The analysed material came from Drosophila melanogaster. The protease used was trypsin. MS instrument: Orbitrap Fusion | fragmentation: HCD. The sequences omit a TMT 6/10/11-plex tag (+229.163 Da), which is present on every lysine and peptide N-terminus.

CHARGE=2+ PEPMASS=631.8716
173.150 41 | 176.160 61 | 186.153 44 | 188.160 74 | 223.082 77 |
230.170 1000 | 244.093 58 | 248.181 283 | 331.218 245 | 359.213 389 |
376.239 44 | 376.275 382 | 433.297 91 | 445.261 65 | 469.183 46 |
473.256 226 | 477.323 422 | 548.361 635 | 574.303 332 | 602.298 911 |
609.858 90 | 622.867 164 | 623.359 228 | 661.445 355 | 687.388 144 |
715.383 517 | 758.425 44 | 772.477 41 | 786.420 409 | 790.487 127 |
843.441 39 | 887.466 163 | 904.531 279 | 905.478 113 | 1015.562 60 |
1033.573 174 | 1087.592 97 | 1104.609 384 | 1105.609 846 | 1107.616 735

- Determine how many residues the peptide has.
  Residues: 7.

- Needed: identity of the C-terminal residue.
  K (lysine).

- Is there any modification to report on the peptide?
  None.

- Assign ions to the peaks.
  376.275 is y1 +K, 477.323 is y2 +T, 548.361 is y3 +A, 661.445 is y4 +I, 790.487 is y5 +E, 904.531 is y6 +N, 359.213 is b1 +E, 473.256 is b2 +N, 602.298 is b3 +E, 715.383 is b4 +I, 786.420 is b5 +A, 887.466 is b6 +T, 772.477 is y5-H2O, 331.218 is a1, 445.261 is a2, 574.303 is a3, 687.388 is a4, 758.425 is a5, 622.867 is prec-H2O^2, 623.359 is prec-NH3^2, 244.093 is int. NE, 230.170 is cleaved tag

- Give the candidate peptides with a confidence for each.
  ENEIATK
Certainty: high, 99%

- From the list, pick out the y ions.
  y1, y2, y3, y4, y5 and y6.

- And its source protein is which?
  RH45818p (SPARC, Q8SY75), residues 61 to 67.